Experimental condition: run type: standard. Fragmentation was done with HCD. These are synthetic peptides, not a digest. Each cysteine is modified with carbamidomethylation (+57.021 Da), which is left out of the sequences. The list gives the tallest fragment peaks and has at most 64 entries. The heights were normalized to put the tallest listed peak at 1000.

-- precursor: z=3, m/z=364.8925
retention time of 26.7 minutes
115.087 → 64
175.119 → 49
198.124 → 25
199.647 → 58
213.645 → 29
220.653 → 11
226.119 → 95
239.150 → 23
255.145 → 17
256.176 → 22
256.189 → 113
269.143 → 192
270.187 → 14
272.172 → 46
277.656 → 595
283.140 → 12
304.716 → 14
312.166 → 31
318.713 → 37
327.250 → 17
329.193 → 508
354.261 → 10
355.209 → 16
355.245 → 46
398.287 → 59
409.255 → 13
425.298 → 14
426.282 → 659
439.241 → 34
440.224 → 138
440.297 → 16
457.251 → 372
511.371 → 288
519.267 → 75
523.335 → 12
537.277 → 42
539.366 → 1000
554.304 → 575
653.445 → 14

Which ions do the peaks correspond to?
175.119 = y1; 272.172 = y2; 329.193 = y3; 457.251 = y4; 554.304 = y5; 277.656 = y5++; 256.176 = b2; 355.245 = b3; 426.282 = b4; 213.645 = b4++; 539.366 = b5; 270.187 = b5++; 318.713 = b6++; 255.145 = y2-NH3; 312.166 = y3-NH3; 439.241 = y4-H2O; 440.224 = y4-NH3; 537.277 = y5-NH3; 269.143 = y5-NH3++; 239.150 = b2-NH3; 409.255 = b4-NH3; 327.250 = a3; 398.287 = a4; 511.371 = a5; 198.124 = internal-PQ-CO; 226.119 = internal-PQ; 283.140 = internal-PQG; 440.297 = internal-RVAL

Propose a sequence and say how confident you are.
VRVALPQGPR [99%]